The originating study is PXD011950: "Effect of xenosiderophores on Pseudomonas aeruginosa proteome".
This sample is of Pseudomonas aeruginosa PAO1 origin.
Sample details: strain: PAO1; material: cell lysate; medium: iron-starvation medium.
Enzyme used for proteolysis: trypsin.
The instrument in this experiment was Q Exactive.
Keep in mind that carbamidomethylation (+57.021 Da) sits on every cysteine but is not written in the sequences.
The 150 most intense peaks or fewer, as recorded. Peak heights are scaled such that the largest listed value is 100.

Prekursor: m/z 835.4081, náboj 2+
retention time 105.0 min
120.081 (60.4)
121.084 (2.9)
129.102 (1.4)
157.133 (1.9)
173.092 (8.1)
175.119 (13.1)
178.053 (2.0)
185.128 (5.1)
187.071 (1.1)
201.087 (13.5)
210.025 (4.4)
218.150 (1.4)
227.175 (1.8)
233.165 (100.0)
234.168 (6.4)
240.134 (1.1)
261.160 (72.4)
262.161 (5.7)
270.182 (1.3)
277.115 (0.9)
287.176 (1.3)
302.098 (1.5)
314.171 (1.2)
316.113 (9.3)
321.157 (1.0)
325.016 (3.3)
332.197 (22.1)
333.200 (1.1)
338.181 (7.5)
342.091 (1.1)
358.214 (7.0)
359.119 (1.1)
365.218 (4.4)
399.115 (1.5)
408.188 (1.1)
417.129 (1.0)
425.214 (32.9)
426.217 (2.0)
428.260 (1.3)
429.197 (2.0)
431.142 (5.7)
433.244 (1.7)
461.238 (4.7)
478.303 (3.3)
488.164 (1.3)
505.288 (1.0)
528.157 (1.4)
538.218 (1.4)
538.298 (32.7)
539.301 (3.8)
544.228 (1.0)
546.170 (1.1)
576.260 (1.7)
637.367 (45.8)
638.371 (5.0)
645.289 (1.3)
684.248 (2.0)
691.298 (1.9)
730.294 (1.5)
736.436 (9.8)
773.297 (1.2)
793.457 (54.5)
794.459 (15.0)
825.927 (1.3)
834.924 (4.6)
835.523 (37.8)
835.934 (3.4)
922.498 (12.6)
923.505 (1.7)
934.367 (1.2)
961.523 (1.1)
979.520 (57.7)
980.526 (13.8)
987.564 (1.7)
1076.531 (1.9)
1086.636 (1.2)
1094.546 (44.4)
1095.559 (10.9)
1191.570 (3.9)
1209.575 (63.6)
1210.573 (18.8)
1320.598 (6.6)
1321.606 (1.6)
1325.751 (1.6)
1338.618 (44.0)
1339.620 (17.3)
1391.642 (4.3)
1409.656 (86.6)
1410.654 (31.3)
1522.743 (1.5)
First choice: FLAEDDGEGVVLSYR (99%)
Mods: none | Molecular formula: C74H112N18O26 | Bond coverage: 14 of 14 | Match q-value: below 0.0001 | Protein: PvdL (pvdL, Q9I157) | Location: 30-44 | Taxon: Pseudomonas aeruginosa | Observed mass: 1668.802 Da | Residues whose order the peaks leave open: none
Peak assignments: 120.081 -> imm(F), 121.084 -> imm(F) isotope, 157.133 -> LA-CO internal, 173.092 -> AE-CO internal, 175.119 -> y1, 185.128 -> LA internal, 187.071 -> GE internal, 201.087 -> AE internal, 233.165 -> a2, 234.168 -> a2 isotope, 261.160 -> b2, 262.161 -> b2 isotope, 302.098 -> DGE internal, 314.171 -> LAE internal, 316.113 -> AED internal, 321.157 -> y2-NH3, 332.197 -> b3, 333.200 -> b3 isotope, 338.181 -> y2, 359.119 -> DGEG internal, 408.188 -> y3-NH3, 425.214 -> y3, 426.217 -> y3 isotope, 429.197 -> LAED internal, 431.142 -> AEDD internal, 433.244 -> a4, 461.238 -> b4, 538.298 -> y4, 539.301 -> y4 isotope, 576.260 -> b5, 637.367 -> y5, 638.371 -> y5 isotope, 691.298 -> b6, 736.436 -> y6, 793.457 -> y7, 794.459 -> y7 isotope, 922.498 -> y8, 923.505 -> y8 isotope, 979.520 -> y9, 980.526 -> y9 isotope, 1076.531 -> y10-H2O, 1094.546 -> y10, 1095.559 -> y10 isotope, 1191.570 -> y11-H2O, 1209.575 -> y11, 1210.573 -> y11 isotope, 1320.598 -> y12-H2O, 1321.606 -> y12-H2O isotope, 1338.618 -> y12, 1339.620 -> y12 isotope, 1391.642 -> y13-H2O, 1409.656 -> y13, 1410.654 -> y13 isotope, 1522.743 -> y14